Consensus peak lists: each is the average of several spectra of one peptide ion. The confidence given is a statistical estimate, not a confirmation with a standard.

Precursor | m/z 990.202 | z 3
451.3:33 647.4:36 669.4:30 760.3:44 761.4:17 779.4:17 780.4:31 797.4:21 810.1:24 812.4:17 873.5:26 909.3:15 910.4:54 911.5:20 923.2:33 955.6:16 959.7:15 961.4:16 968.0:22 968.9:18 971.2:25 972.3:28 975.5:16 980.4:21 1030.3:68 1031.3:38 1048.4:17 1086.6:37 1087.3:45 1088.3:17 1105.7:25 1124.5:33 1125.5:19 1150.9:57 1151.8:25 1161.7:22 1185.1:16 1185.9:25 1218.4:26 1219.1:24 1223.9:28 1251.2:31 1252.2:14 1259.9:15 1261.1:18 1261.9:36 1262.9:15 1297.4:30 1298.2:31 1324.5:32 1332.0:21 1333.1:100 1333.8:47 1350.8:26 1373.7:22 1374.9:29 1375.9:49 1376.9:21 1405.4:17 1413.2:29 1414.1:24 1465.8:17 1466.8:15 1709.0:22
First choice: (+304.21)-ASAIILNTFDDLEHDVIQSMK(+304.21) 99%
Mods: an iTRAQ 8-plex tag on the N-terminus and an iTRAQ 8-plex tag on K21
Formula: C117[13C]14H214N32[15N]2O41S
Calculated mass: 2967.5837 Da
Matched intensity: 48%
Identified fragments:
- b16++, 1030.3
- b18++, 1150.9
- y5+, 910.4
- b5+, 760.3
- b17++, 1086.6
- y8+, 1261.9
- b4+, 647.4
- y1+, 451.3
- b14++, 923.2
- y7+, 1124.5
- y3+, 669.4
- y20++, 1297.4
- b6+, 873.5
- y18++, 1218.4
- b10+, 1350.8
- y11++, 810.1
- y17++, 1161.7
- y9-NH3+, 1373.7
- b15++, 980.4
- y4+, 797.4
- y5+ 13C, 911.5
- y7+ 13C, 1125.5
- b5+ 13C, 761.4
- y4-H2O+, 779.4
- b11+, 1465.8
- y15++, 1048.4
- b19-H2O++, 1185.1
- b11+ 13C, 1466.8
- b20++, 1259.9
- y8+ 13C, 1262.9

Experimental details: Material from Arabidopsis thaliana was analysed. Frag. method: CID. Low-resolution MS/MS; allow 0.5 m/z on fragment masses.